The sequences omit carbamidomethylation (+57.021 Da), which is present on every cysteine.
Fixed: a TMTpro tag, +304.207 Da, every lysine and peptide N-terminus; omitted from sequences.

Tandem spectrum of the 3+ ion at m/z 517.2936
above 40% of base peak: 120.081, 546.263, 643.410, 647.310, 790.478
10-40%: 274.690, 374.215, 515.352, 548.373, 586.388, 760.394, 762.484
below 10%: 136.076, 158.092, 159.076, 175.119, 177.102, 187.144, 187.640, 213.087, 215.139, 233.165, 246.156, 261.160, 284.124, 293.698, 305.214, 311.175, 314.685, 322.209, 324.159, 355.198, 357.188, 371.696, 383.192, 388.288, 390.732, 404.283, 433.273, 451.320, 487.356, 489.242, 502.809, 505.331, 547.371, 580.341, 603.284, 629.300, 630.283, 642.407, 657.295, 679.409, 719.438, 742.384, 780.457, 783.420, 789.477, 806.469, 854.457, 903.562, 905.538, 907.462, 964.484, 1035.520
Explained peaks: 120.081 imm F, 158.092 y1-NH3, 159.076 int. TG, 175.119 y1, 187.144 int. IT-CO, 215.139 int. IT, 233.165 int. FI-CO, 246.156 y2, 261.160 int. FI, 305.214 cleaved tag, 324.159 y6^2+, 357.188 y3-NH3, 371.696 y7-H2O^2+, 374.215 y3, 487.356 a2, 489.242 y4, 515.352 b2, 546.263 y5, 586.388 b3, 629.300 y6-H2O, 630.283 y6-NH3, 643.410 b4, 647.310 y6, 742.384 y7-H2O, 760.394 y7, 762.484 a5, 790.478 b5, 903.562 b6, 907.462 y8, 964.484 y9, 1035.520 y10
Proposed peptide: PIAGFITGDQAR - 99%
Formula: C63[13C]7H113N17[15N]2O20 | Theoretical neutral mass: 1548.8585 Da | Precursor mass error: +0.3 ppm | Matched intensity: 78% | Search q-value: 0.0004 | Organism: Mus musculus | Neutral mass: 1548.859 Da | Order not shown by the fragments: P1-I2

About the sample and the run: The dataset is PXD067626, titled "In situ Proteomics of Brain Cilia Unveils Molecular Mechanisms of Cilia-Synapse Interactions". The analysed material came from Mus musculus. Sample conditions: extract: streptavidin-enriched biotinylated proteins; fraction: fraction 8. Enzyme used for proteolysis: trypsin. MS2 fragmentation method: HCD.